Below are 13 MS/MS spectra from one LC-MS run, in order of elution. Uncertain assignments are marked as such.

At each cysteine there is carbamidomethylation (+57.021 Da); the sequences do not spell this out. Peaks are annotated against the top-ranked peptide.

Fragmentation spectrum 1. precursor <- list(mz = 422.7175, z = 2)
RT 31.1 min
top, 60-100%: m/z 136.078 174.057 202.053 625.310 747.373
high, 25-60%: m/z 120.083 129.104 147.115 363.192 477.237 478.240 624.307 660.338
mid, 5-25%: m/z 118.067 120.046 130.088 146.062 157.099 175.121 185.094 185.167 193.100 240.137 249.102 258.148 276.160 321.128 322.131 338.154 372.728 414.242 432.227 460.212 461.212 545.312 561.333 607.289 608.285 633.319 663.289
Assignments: y6 = 747.373, y5 = 660.338, y4 = 545.312, a2 = 157.099, y1 = 175.121, b2 = 185.094, y3 = 432.227
Suggested sequence: PSDIQER 0.75 / PSDIEQR 0.05
Measured neutral mass: 843.420 Da

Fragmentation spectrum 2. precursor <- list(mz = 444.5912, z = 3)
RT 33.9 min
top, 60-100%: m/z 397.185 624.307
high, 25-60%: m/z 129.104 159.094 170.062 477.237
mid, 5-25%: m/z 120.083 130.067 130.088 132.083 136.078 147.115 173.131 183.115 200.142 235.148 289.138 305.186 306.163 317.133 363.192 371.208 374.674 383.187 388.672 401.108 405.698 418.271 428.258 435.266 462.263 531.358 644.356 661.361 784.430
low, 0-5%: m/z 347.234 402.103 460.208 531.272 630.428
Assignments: Y immonium = 136.078, y1 = 147.115, y1-NH3 = 130.088, y2-NH3++ = 130.067, b4 = 428.258
Suggested sequence: IKGELYHLTEK with an M+1 precursor 0.35 / GTELALSELLTGK 0.20
Measured neutral mass: 1330.752 Da (M+1 peak)

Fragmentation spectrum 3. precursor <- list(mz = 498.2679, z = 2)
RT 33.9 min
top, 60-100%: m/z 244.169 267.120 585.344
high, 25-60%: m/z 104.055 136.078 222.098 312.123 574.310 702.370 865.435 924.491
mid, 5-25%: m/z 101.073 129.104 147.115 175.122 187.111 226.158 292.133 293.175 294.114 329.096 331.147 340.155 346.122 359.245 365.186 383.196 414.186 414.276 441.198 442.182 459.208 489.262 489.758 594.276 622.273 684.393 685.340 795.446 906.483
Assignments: y5 = 585.344, y8 = 924.491, b3 = 312.123, y5++ = 293.175, y1 = 175.122, b3-H2O = 294.114, y3 = 359.245, y7-H2O = 795.446, internal-Q(-17.03)EV = 340.155, parent-H2O++ = 489.262, y8-H2O = 906.483, parent-NH3++ = 489.758
Suggested sequence: AQ(-17.03)EVPEAIR 0.60
Measured neutral mass: 994.521 Da

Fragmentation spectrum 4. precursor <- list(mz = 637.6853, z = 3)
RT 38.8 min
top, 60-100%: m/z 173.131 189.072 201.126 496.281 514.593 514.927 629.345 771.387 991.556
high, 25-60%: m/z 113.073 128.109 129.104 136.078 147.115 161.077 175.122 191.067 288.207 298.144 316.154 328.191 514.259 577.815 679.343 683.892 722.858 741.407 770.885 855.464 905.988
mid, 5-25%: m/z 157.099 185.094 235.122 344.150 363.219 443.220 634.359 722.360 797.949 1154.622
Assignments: y7 = 629.345, y10 = 991.556, b2 = 201.126, y10++ = 496.281, a2 = 173.131, y14++ = 741.407, y16++ = 855.464, b3 = 316.154, y11++ = 577.815, Y immonium = 136.078, b3-H2O = 298.144, y17++ = 905.988, y13++ = 683.892, y1 = 175.122, internal-IDV = 328.191, internal-DIDV = 443.220, y15++ = 797.949, internal-DID = 344.150, y11 = 1154.622, internal-PHK = 363.219, internal-PH = 235.122, y12++ = 634.359
Suggested sequence: VTDIDVIYPHKPAGASAR with an M+1 precursor 0.99
Measured neutral mass: 1910.034 Da (M+1 peak)

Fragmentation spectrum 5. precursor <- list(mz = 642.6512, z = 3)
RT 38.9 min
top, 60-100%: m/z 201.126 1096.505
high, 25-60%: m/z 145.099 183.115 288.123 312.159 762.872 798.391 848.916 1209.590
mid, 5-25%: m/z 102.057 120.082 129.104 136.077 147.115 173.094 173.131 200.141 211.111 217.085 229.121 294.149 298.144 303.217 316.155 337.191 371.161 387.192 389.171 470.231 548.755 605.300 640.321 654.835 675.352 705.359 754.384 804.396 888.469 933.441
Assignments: a2 = 201.126, y8 = 1096.505, y12++ = 762.872, b3-H2O = 312.159, y9 = 1209.590, internal-TA-CO = 145.099, internal-TAD = 288.123, y13++ = 798.391, y14++ = 848.916, y7 = 933.441, y9++ = 605.300, internal-TA = 173.094, y11++ = 705.359, internal-DTV-H2O = 298.144, b2-H2O = 211.111, b2 = 229.121, y6 = 804.396, y8++ = 548.755, internal-DTV = 316.155, a1 = 102.057, y1-H2O = 129.104, y10++ = 654.835, Y immonium = 136.077, y5 = 675.352, y1 = 147.115, internal-DT = 217.085, internal-TADT = 389.171, internal-VTAD = 387.192, y2 = 303.217
Suggested sequence: EVTADTVIYEENEERK with an M+1 precursor 0.99
Measured neutral mass: 1924.932 Da (M+1 peak)

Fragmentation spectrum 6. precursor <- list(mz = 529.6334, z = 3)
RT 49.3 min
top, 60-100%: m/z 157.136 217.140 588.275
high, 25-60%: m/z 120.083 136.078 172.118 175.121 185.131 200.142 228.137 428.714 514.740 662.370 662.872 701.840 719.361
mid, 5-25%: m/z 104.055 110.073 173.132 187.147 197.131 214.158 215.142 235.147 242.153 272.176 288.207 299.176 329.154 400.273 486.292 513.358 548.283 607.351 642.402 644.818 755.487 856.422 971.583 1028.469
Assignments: a2 = 217.140, y11-NH3++ = 662.872, y11-H2O++ = 662.370, y1 = 175.121, M immonium = 104.055, y4 = 513.358, y2 = 272.176, y5 = 642.402, y10++ = 607.351, y3 = 400.273, y6 = 755.487
Suggested sequence: MIQLESELEIKPR with an M+1 precursor 0.99
Measured neutral mass: 1585.878 Da (M+1 peak)

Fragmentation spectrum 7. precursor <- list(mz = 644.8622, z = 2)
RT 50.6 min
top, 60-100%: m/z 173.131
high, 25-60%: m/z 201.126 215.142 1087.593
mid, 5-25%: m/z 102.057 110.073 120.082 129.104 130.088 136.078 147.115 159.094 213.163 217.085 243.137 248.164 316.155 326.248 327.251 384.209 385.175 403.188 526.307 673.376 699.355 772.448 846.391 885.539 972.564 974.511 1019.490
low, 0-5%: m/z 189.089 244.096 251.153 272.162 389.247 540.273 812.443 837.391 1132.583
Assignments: a2 = 173.131, internal-IE-CO = 215.142, b2 = 201.126, y9 = 1087.593, y6 = 772.448, y1 = 147.115, internal-IE = 243.137, y5 = 673.376, b3 = 316.155, y1-H2O = 129.104, y4 = 526.307, internal-IV = 213.163, y8 = 972.564, E immonium = 102.057, b4-H2O = 385.175, y1-NH3 = 130.088, H immonium = 110.073, b4 = 403.188, internal-VFH = 384.209, F immonium = 120.082, y7 = 885.539, y3 = 389.247, internal-HI = 251.153
Suggested sequence: SIDSIVFHIEK with an M+1 precursor 0.99
Measured neutral mass: 1287.710 Da (M+1 peak)

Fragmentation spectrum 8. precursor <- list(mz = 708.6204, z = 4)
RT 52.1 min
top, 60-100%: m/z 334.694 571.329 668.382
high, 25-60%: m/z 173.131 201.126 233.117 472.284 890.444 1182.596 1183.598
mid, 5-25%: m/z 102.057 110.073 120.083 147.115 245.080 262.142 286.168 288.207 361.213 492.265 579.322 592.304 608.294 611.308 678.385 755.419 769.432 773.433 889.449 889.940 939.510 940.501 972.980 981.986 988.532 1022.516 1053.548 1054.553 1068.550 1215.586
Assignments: y6 = 668.382, y6++ = 334.694, y5 = 571.329, internal-VT-CO = 173.131, internal-VT = 201.126, b16++ isotope = 890.444, b18-H2O++ = 972.980, b16++ = 889.940, b18++ = 981.986, E immonium = 102.057, internal-PSVTPP = 579.322, y5++ = 286.168, y2 = 288.207, y7 = 769.432, b19-H2O++ = 1022.516, H immonium = 110.073
Suggested sequence: VSDTHYAATWLLHPDAPSVTPPGEIR with an M+1 precursor 0.60
Measured neutral mass: 2830.452 Da (M+1 peak)

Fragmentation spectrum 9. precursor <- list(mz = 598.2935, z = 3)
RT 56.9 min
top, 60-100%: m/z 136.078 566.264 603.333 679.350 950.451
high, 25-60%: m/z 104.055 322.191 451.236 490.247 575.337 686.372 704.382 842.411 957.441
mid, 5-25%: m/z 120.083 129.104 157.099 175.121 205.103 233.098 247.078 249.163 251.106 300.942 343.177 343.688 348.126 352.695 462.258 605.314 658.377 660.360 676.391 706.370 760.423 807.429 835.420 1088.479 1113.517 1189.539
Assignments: Y immonium = 136.078, y4 = 566.264, b8 = 950.451, y5 = 679.350, b5 = 603.333, y7 = 957.441, b6 = 704.382, y6 = 842.411, b4 = 490.247, M immonium = 104.055, y2 = 322.191, b6-H2O = 686.372, y3 = 451.236, a5 = 575.337, F immonium = 120.083, internal-TMD = 348.126, b9 = 1113.517, y1 = 175.121, internal-MD = 247.078, y8 = 1088.479, internal-TM-CO = 205.103, b6++ = 352.695, b3 = 343.177, b6-H2O++ = 343.688, b7 = 835.420, internal-TM = 233.098, a7 = 807.429, y9 = 1189.539
Suggested sequence: RGEFITMDYLDEFR with an M+1 precursor 0.99
Measured neutral mass: 1791.859 Da (M+1 peak)

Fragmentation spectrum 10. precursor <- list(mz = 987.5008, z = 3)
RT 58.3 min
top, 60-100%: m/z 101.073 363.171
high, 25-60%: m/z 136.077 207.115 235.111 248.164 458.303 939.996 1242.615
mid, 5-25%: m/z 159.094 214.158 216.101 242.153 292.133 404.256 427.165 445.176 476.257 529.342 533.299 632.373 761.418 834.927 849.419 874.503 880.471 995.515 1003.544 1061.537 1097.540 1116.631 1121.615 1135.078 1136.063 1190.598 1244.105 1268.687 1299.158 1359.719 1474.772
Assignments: b3 = 363.171, Q immonium = 101.073, a2 = 207.115, y22++ = 1242.615, b2 = 235.111, y17++ = 939.996, Y immonium = 136.077, y2 = 248.164, y23++ = 1299.158, y18-NH3++ = 995.515, W immonium = 159.094, y4 = 404.256, y20++ = 1135.078, y9 = 1003.544, internal-YQ = 292.133, internal-QI-CO = 214.158, b4 = 476.257, y7 = 761.418, y19++ = 1061.537, y5 = 533.299, y6 = 632.373, internal-QI = 242.153, y10 = 1116.631, y21-NH3++ = 1190.598, y15++ = 834.927, y8 = 874.503, internal-SQ = 216.101, y13 = 1474.772
Suggested sequence: AYQISQFDQPIGHDGWIEIEVEGVTK with an M+1 precursor 0.99
Measured neutral mass: 2959.481 Da (M+1 peak)

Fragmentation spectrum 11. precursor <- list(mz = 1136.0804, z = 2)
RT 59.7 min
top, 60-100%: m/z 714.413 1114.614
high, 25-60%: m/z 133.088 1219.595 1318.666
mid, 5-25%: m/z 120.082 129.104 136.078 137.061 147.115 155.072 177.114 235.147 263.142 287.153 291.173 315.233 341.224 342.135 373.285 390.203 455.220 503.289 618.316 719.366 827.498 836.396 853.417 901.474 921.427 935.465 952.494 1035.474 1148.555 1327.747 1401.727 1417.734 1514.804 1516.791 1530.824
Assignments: y11 = 1219.595, y12 = 1318.666, y9 = 1035.474, y10 = 1148.555, y13 = 1417.734, b7-NH3 = 836.396, y14 = 1530.824, y1-H2O = 129.104, y8 = 921.427, y4 = 503.289, y1 = 147.115, b8-NH3 = 935.465, y6 = 719.366, b2 = 263.142, a2 = 235.147, Y immonium = 136.078, y3 = 390.203, b8 = 952.494, b7 = 853.417, y5 = 618.316, F immonium = 120.082
Suggested sequence: VYENSFLVVALNSDTDLNEK with an M+1 precursor 0.99
Measured neutral mass: 2270.146 Da (M+1 peak)

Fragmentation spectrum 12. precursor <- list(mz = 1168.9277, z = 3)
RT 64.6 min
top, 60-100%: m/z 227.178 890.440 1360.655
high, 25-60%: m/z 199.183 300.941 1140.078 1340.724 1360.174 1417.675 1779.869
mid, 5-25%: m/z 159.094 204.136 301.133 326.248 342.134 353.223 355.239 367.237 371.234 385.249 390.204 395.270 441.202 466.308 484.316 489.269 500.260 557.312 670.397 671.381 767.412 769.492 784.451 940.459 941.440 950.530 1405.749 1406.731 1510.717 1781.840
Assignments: y15++ = 890.440, b2 = 227.178, y24++ = 1360.174, a2 = 199.183, y15 = 1779.869, y20++ = 1140.078, b5-H2O = 466.308, y4 = 390.204, b7 = 784.451, b5 = 484.316, W immonium = 159.094, internal-PEDV = 441.202, b6 = 670.397, y2 = 204.136, b3 = 326.248, internal-PSMAL = 500.260, b7-NH3 = 767.412, b4-H2O = 395.270, internal-WN = 301.133, y5 = 489.269, internal-PED = 342.134, internal-IVSA = 371.234
Suggested sequence: LIVSAWNPEDVPSMALPPCHTLFQFYVADGK with an M+2 precursor 0.60 / LIVSAWN(+0.98)PEDVPSMALPPCHTLFQFYVADGK with an M+1 precursor 0.30
Measured neutral mass: 3503.761 Da (M+2 peak)

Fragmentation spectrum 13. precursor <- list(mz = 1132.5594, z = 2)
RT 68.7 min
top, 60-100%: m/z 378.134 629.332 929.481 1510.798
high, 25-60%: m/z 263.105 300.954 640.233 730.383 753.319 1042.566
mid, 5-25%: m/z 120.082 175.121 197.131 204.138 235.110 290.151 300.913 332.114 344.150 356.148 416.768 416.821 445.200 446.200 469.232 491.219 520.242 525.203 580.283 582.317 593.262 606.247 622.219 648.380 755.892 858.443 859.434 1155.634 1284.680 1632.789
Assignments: y13 = 1510.798, y8 = 929.481, y5 = 629.332, b3 = 378.134, y6 = 730.383, y9 = 1042.566, b2 = 263.105, b5 = 640.233, b6 = 753.319, y7 = 858.443, a2 = 235.110, internal-LPEE = 469.232, F immonium = 120.082, internal-PEELI = 582.317, internal-PEE = 356.148, y1 = 175.121, internal-DFDL = 491.219, y2 = 290.151, b5-H2O = 622.219, y11 = 1284.680, b4 = 525.203, y13++ = 755.892
Suggested sequence: DFDFDLPEELIAQTPLEDR with an M+1 precursor 0.99
Measured neutral mass: 2263.104 Da (M+1 peak)

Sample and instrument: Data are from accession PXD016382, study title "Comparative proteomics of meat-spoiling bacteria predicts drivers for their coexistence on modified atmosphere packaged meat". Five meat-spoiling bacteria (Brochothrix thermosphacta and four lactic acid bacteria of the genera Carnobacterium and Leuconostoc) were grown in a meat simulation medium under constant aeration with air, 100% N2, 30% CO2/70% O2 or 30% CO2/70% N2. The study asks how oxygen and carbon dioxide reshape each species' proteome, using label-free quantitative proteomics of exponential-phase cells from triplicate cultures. Conditions of this sample: material: bacterial cells; medium: meat simulation medium; time: exponential growth phase. Proteolytic enzyme: trypsin. Measured on Q Exactive HF-X (HCD).